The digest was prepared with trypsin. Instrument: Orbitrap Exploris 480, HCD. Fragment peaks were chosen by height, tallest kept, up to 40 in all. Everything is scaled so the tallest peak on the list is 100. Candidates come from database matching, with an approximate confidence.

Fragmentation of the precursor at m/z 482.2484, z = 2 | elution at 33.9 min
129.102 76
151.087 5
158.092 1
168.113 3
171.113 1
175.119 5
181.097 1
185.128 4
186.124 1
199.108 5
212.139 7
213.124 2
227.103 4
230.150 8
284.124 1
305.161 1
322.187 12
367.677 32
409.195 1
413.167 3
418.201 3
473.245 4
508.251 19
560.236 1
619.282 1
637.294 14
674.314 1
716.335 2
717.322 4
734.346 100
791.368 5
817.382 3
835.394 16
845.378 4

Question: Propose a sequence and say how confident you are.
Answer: KTPEGEFR (0.99)

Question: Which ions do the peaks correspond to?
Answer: 158.09 [y1-NH3+] | 171.11 [internal TP-CO] | 175.12 [y1+] | 181.10 [internal TP-H2O] | 199.11 [internal TP] | 212.14 [b2-H2O+] | 213.12 [b2-NH3+] | 227.10 [internal PE] | 230.15 [b2+] | 284.12 [internal PEG] | 305.16 [y2-NH3+] | 322.19 [y2+] | 367.68 [y6++] | 409.20 [y7-H2O++] | 413.17 [internal PEGE] | 418.20 [y7++] | 473.25 [prec-H2O++] | 508.25 [y4+] | 560.24 [internal PEGEF] | 619.28 [y5-H2O+] | 637.29 [y5+] | 716.34 [y6-H2O+] | 717.32 [y6-NH3+] | 734.35 [y6+] | 817.38 [y7-H2O+] | 835.39 [y7+]

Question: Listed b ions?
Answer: b2.